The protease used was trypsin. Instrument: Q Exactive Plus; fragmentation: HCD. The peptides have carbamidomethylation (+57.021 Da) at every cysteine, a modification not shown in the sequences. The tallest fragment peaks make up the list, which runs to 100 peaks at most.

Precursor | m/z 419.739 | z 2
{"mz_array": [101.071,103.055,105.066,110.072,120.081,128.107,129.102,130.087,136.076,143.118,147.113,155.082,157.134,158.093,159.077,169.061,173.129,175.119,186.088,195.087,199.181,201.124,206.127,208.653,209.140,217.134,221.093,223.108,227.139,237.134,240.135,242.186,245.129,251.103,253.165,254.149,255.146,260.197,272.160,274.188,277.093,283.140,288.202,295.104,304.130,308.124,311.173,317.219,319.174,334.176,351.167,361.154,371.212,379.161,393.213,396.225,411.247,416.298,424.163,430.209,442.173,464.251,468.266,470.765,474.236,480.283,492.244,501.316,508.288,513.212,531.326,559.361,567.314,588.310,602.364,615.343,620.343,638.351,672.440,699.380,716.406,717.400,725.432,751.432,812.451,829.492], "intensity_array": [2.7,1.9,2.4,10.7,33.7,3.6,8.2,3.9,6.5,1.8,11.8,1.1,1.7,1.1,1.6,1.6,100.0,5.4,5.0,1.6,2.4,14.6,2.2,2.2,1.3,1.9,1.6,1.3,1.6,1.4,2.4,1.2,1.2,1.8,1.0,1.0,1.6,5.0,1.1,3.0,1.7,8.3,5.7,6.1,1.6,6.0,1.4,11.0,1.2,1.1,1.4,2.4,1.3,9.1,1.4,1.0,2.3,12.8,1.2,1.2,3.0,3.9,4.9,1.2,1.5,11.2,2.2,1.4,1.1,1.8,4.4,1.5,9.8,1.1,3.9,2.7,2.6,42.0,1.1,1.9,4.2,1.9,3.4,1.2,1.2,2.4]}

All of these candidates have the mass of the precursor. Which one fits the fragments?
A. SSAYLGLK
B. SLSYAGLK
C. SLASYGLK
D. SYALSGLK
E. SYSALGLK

C (SLASYGLK).

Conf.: 99%
Fragment matches: y1-H2O (129.102), y1-NH3 (130.087), Y immonium (136.076), y1 (147.113), int AS (159.077), a2 (173.129), b2 (201.124), int YG (221.093), int SY-CO (223.108), y2-H2O (242.186), int SY (251.103), b3-H2O (254.149), y2 (260.197), b3 (272.160), int SYG (308.124), y3 (317.219), int YGL (334.176), int ASYG (379.161), y4 (480.283), y5 (567.314), y6-H2O (620.343), y6 (638.351), y7 (751.432)
Probable co-eluting peptide: FPGQLNADLRK [z=3] - b2 (245.129), y3 (416.298), b4 (430.209), y4 (531.326), y5 (602.364), y6 (716.406), y7 (829.492)